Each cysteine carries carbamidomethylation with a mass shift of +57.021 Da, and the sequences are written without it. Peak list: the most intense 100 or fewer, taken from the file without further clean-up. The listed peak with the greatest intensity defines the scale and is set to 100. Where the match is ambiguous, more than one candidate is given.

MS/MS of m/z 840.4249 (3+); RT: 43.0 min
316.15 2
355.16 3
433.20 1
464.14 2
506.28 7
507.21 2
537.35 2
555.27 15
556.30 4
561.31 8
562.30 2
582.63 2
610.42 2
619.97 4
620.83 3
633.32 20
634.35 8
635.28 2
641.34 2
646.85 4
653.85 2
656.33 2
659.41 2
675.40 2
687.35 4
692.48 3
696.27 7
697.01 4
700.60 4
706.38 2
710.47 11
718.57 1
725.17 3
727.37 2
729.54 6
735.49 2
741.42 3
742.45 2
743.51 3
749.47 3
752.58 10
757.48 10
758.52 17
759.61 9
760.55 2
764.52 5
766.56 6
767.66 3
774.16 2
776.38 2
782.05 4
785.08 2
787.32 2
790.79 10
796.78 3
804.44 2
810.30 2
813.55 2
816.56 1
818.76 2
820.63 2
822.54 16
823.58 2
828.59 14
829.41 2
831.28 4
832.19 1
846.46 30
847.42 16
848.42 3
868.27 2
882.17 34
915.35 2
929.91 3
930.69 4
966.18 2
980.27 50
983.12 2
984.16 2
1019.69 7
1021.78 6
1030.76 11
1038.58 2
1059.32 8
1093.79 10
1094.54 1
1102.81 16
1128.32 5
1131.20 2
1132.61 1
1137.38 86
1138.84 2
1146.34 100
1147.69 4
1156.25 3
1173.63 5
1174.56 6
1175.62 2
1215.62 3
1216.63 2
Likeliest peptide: AHREQREGSLQVGNEAPVTGSSPL (0.99)
Elemental formula: C104H171N35O38 | Calculated mass: 2518.2524 Da | Explained intensity: 54% | Cleavages seen: 11 of 23 | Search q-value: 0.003 | From protein: Agrin (AGRN, O00468) | Residues: 1980-2003 | Observed mass: 2518.253 Da
Peak identities: 1146.34 b22^2 | 1137.38 b22-18^2 | 980.27 b18^2 | 882.17 b16^2 | 846.46 b15^2 | 1102.81 b21^2 | 828.59 y9 | 1030.76 b19^2 | 757.48 y8 | 1093.79 b21-18^2 | 561.31 y6 | 1059.32 b20^2 | 930.69 b17^2 | 782.05 b14^2 | 725.17 b13^2 | 1156.25 y22^2 | 829.41 y9+i | 562.30 y6+i

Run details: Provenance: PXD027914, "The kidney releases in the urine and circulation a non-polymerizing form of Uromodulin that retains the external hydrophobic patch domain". Derived from Homo sapiens. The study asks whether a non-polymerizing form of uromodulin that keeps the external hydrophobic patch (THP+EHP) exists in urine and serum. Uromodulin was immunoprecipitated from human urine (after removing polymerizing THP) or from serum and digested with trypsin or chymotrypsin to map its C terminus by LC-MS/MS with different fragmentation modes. Conditions of this sample: method: Orbitrap Fusion Lumos, chymotrypsin digest, CID. Protease for the digest: chymotrypsin. Peptide fragmentation: CID. Fragment tolerance: 0.5 m/z.